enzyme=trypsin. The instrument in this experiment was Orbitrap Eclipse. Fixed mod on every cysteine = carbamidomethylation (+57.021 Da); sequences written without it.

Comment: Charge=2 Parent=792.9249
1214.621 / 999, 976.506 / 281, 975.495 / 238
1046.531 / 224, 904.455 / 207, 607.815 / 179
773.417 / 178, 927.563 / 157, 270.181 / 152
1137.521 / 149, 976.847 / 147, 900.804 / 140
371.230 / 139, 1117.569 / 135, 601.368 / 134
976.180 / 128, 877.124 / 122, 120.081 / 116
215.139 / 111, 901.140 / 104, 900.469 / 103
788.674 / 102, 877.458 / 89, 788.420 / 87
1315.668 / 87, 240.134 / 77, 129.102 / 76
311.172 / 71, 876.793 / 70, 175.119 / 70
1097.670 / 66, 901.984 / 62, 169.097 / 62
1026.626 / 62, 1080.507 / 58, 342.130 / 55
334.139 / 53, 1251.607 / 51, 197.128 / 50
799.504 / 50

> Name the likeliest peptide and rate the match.
- GVLTPAAAMGDALLER | 99%

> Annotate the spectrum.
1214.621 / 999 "y12", 976.506 / 281 "y9 isotope", 975.495 / 238 "y9"
1046.531 / 224 "y10", 904.455 / 207 "y8", 607.815 / 179 "y12(2+)"
773.417 / 178 "y7", 927.563 / 157 "none", 270.181 / 152 "b3"
1137.521 / 149 "none", 976.847 / 147 "none", 900.804 / 140 "none"
371.230 / 139 "b4", 1117.569 / 135 "y11", 601.368 / 134 "y5"
976.180 / 128 "none", 877.124 / 122 "none", 120.081 / 116 "none"
215.139 / 111 "internal LT", 901.140 / 104 "none", 900.469 / 103 "none"
788.674 / 102 "none", 877.458 / 89 "none", 788.420 / 87 "none"
1315.668 / 87 "y13", 240.134 / 77 "internal PAA", 129.102 / 76 "a2"
311.172 / 71 "internal PAAA", 876.793 / 70 "none", 175.119 / 70 "y1"
1097.670 / 66 "none", 901.984 / 62 "none", 169.097 / 62 "internal PA"
1026.626 / 62 "none", 1080.507 / 58 "none", 342.130 / 55 "none"
334.139 / 53 "none", 1251.607 / 51 "none", 197.128 / 50 "internal LT-H2O"
799.504 / 50 "none"

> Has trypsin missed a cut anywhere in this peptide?
Count: 0.

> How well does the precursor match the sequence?
m/z calculated: 792.9243. Resulting error: +0.7 ppm.